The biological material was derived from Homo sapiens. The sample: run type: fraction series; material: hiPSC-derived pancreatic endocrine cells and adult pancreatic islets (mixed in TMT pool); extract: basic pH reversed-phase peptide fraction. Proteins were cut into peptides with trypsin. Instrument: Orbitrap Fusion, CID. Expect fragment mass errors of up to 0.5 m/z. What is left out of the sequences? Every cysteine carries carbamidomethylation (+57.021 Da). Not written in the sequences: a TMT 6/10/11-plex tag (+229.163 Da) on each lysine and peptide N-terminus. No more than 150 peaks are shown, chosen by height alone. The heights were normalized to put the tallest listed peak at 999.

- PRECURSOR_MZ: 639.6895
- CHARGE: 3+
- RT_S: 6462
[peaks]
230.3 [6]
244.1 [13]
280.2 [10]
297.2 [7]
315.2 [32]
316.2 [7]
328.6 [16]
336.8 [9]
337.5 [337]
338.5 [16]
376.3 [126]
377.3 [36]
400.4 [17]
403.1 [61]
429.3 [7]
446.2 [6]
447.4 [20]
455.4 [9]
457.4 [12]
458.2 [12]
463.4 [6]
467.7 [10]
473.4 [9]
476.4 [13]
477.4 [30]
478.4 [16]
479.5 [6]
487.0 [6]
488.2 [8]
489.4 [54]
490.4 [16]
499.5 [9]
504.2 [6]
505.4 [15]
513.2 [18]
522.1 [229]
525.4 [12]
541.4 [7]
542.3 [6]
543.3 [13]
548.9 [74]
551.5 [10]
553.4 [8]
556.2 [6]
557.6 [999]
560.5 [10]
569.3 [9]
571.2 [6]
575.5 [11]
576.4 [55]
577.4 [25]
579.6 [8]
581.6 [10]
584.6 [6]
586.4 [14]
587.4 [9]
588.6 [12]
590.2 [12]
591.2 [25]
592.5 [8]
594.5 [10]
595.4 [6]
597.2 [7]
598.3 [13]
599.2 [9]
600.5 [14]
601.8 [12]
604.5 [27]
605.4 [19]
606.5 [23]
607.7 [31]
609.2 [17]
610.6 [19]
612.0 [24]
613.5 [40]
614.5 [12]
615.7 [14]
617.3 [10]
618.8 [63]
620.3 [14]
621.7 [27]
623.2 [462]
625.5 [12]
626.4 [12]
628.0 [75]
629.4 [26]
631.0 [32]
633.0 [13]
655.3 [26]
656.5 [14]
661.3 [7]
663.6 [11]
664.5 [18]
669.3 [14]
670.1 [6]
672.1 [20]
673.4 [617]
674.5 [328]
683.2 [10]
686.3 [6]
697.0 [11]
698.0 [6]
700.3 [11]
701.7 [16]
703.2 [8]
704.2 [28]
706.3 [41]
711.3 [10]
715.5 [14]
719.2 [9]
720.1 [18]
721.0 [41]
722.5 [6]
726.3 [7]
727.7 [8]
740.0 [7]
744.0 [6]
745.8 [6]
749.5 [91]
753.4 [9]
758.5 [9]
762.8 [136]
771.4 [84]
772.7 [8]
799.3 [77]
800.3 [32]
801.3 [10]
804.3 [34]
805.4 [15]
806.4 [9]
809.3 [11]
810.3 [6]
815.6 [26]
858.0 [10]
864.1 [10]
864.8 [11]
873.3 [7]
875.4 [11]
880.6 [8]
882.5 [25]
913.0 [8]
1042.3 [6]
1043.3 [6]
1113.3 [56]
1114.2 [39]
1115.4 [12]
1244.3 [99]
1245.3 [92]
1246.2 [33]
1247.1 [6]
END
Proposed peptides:
1. LDQNVNEAMPSLK (prob. 99%)
Elemental formula: C77[13C]8H143N19[15N]2O26S | Mass error: +1.2 ppm | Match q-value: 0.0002 | From protein: Keratinocyte-associated transmembrane protein 2 (KCT2, Q8NC54) | Residues: 246-258 | Protein's organism: Homo sapiens | Measured neutral mass: 1916.047 Da | Residues the ladder does not order: L1-V5, N6-E7
Annotated peaks:
ion	m/z
y1	376.3
y2	489.4
y3	576.4
y4	673.4
y4^2+	337.5
y5	804.3
b5	799.3
b7^2+	522.1
b8^2+	557.6
b9	1244.3
b9^2+	623.2
y4-H2O	655.3
a1	315.2
b12-H2O^2+ or b12-NH3^2+	762.8
b12^2+ or a5	771.4
y1 M+1	377.3
y2 M+1	490.4
y3 M+1	577.4
y4 M+1	674.5
b5 M+1	800.3
y5 M+1	805.4
b9 M+1	1245.3